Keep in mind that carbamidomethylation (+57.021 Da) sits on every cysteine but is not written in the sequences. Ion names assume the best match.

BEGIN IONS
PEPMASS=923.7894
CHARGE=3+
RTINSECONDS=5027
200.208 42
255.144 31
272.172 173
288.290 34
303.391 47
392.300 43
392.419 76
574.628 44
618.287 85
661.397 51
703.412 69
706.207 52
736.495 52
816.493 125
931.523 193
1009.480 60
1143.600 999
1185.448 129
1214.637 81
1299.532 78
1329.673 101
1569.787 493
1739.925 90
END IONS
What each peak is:
703.412: y6
816.493: y7
931.523: y8
1143.600: y10
1214.637: y11
618.287: b6
Likeliest peptide: VGADFQPIGFM[Oxidation]VYNAPDDLNTLLSR
How sure: 90%
Mods: oxidation on M11 | Formula: C124H189N31O39S | Calculated mass: 2768.3480 Da | Bonds covered: 6 of 24

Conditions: This sample is of Schistosoma mansoni origin. Experimental condition: material: esophageal fragment of adult worm; time: adult, 45 days after mouse infection. Protease for the digest: trypsin. Measurements were performed with Q Exactive HF as the instrument.